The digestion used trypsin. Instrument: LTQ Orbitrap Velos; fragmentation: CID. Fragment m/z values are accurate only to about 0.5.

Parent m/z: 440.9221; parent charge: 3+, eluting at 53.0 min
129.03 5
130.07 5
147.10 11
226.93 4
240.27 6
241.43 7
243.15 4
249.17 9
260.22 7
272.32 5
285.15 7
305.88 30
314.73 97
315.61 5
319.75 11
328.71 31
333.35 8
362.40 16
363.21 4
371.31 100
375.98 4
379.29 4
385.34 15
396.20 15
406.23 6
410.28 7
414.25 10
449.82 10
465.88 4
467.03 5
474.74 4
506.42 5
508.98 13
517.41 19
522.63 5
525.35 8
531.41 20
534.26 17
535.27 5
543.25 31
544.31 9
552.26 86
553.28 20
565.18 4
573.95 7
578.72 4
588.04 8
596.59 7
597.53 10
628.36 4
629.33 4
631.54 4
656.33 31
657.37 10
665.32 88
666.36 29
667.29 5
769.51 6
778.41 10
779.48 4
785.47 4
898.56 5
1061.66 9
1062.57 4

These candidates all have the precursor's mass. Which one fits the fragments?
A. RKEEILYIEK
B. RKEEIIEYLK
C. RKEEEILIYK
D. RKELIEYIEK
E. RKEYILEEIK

The answer is B, RKEEIIEYLK. Series b and y, matched ions: 15 for A, 19 for B, 11 for C, 8 for D and 9 for E.

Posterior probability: 99%
Labelled peaks: y5 665.32, y4 552.26, b5 656.33, b5++ 328.71, b4 543.25, y5 isotope 666.36, b8++ 531.41, y4 isotope 553.28, y4-H2O 534.26, b3-H2O 396.20, b6++ 385.34, y1 147.10, b5-H2O++ 319.75, b3 414.25, b5 isotope 657.37, b7++ 449.82, y6 778.41, b4 isotope 544.31, b8 1061.66, y5++ 333.35, b9++ 588.04, b2 285.15, y2 260.22, y3-NH3 406.23, b6 769.51, y1-NH3 130.07, b7 898.56, y2-NH3 243.15, y6 isotope 779.48, b8 isotope 1062.57